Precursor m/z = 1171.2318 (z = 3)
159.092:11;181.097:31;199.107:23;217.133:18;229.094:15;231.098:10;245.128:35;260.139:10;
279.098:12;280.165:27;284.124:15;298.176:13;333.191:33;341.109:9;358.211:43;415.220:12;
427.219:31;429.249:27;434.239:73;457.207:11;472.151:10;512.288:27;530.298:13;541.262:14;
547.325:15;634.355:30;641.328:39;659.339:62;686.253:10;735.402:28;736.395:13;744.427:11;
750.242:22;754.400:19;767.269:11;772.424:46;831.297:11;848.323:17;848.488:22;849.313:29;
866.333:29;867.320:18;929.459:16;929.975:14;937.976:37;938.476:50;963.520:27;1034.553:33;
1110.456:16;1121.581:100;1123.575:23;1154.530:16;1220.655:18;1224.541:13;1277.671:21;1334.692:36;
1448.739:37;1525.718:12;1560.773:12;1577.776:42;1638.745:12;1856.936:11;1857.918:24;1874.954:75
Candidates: {"YDENGGMVPFLATEIPTVENGGVSADLTSITWK": "99%"}
Modifications: none | Molecular formula: C156H239N37O53S | Theoretical neutral mass: 3510.6865 Da | Mass error: -3.7 ppm | Matched intensity: 79% | Backbone bonds with an ion: 19 of 32 | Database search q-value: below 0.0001 | Protein's organism: Ruegeria pomeroyi | Neutral mass: 3510.674 Da
Fragment assignments:
| m/z | ion |
|---|---|
| 159.092 | W immonium |
| 181.097 | int PT-H2O |
| 199.107 | int PT |
| 217.133 | int PF-CO |
| 229.094 | int NGG |
| 231.098 | int TE |
| 245.128 | int PF |
| 279.098 | b2 |
| 280.165 | int PTV-H2O |
| 298.176 | int PTV |
| 333.191 | y2 |
| 358.211 | int PFL |
| 415.220 | int LATE |
| 427.219 | int PTVE |
| 429.249 | int PFLA |
| 434.239 | y3 |
| 530.298 | y4-NH3 |
| 541.262 | int PTVEN |
| 547.325 | y4 |
| 634.355 | y5 |
| 659.339 | y13-NH3 2+ |
| 735.402 | y6 |
| 750.242 | b7-NH3 |
| 767.269 | b7 |
| 848.323 | b8-H2O |
| 848.488 | y7 |
| 849.313 | b8-NH3 |
| 866.333 | b8 |
| 929.459 | y18-NH3 2+ |
| 937.976 | y18 2+ |
| 938.476 | y18 2+ iso1 |
| 963.520 | y8 |
| 1034.553 | y9 |
| 1110.456 | b10 |
| 1121.581 | y10 |
| 1220.655 | y11 |
| 1277.671 | y12 |
| 1334.692 | y13 |
| 1448.739 | y14 |
| 1560.773 | y15-NH3 |
| 1577.776 | y15 |
| 1856.936 | y18-H2O |
| 1857.918 | y18-NH3 |
| 1874.954 | y18 |

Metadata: The study covers Alteromonas macleodii and Ruegeria pomeroyi DSS-3. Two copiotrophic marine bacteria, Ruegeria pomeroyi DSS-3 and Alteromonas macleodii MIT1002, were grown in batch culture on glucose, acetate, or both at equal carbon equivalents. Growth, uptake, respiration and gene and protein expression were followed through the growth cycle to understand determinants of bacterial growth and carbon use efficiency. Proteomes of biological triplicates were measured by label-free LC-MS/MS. Sample conditions: strain: DSS-3; material: cells; medium: glucose + acetate. Proteolysis was carried out with trypsin. Acquisition instrument: Orbitrap Fusion.